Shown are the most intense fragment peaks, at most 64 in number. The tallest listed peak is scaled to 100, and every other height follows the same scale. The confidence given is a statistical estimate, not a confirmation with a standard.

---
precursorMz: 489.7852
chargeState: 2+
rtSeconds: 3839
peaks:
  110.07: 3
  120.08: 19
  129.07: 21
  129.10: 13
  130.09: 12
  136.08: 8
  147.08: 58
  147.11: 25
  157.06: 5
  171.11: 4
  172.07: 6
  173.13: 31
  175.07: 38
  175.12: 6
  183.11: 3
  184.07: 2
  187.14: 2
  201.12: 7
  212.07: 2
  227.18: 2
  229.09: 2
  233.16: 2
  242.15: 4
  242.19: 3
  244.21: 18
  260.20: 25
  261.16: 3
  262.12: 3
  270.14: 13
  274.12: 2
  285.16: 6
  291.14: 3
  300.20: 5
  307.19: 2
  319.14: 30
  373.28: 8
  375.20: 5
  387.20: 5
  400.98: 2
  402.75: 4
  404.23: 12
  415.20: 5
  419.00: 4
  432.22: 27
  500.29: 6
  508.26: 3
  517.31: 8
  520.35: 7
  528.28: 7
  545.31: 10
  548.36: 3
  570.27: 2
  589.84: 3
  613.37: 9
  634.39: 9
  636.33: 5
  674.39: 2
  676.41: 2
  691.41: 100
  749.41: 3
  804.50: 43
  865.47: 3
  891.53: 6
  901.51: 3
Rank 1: SSLGNFILK (prob. 99%)
Elemental formula: C45H75N11O13; Precursor error: +1.3 ppm; Bonds covered: 8 of 8; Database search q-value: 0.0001
Annotated peaks:
imm F 120.08
y1-H2O 129.10
y1-NH3 130.09
a2 147.08
y1 147.11
b2-H2O 157.06
int LG 171.11
int GN 172.07
int SL-CO 173.13
b2 175.07
int SL-H2O 183.11
int SL 201.12
int IL 227.18
int FI-CO 233.16
y2-H2O 242.19
y2 260.20
int FI 261.16
int NF 262.12
b3-H2O 270.14
int LGN 285.16
int GNF 319.14
y3 373.28
int NFI 375.20
y7²⁺ 402.75
int LGNF 432.22
y4 520.35
y5 634.39
y6-NH3 674.39
y6 691.41
y7 804.50
y8 891.53

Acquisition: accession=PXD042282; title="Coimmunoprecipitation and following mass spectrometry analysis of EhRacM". Species of origin: Entamoeba histolytica HM-1:IMSS. Recorded for this sample: strain: HM-1:IMSS; material: trophozoites; genotype: empty vector (pEhEx-HA mock); treatment: DSP crosslinking; medium: BIS medium; extract: anti-HA co-immunoprecipitation eluate. Peptides were generated by digestion with trypsin. The data come from Orbitrap Fusion Lumos.